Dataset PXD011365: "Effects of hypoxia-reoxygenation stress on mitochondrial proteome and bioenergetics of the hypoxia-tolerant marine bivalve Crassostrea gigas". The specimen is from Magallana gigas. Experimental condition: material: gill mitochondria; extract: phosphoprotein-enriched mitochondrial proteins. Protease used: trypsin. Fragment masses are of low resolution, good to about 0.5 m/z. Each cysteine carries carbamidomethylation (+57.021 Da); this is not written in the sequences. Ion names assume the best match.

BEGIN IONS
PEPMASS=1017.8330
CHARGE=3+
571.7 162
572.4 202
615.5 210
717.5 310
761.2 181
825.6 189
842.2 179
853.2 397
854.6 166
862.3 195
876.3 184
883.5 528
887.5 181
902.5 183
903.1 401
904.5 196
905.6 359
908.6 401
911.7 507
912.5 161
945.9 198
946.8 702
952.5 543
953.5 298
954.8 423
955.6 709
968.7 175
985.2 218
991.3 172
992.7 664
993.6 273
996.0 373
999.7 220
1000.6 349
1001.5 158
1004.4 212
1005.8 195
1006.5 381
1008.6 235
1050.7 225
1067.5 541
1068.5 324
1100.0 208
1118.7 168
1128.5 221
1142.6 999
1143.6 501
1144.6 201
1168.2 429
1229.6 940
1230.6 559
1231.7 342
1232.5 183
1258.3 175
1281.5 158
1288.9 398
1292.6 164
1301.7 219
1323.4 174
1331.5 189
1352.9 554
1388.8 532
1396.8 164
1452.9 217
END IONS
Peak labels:
m/z 717.5: y6
m/z 1301.7: y12
m/z 1050.7: y19(2+)
m/z 1100.0: y20(2+) +V
m/z 1331.5: y24(2+)
m/z 952.5: b8
m/z 1067.5: b9 +D
m/z 825.6: b14(2+)
m/z 911.7: b16(2+) +TA
m/z 954.8: b17(2+) +S
m/z 1118.7: b20(2+) +PN(+0.98)D
m/z 1168.2: b21(2+) +V
m/z 1288.9: b23(2+) +QL
m/z 1352.9: b24(2+) +Q
m/z 902.5: b16-18(2+)
m/z 945.9: b17-18(2+)
m/z 953.5: b8 isotope
m/z 1068.5: b9 isotope
Possible identities:
1. RYASDFIVDPWGLETASPN(+0.98)DVQLQSNK - 0.65
2. something else - 0.35
Neutral mass: 3050.477 Da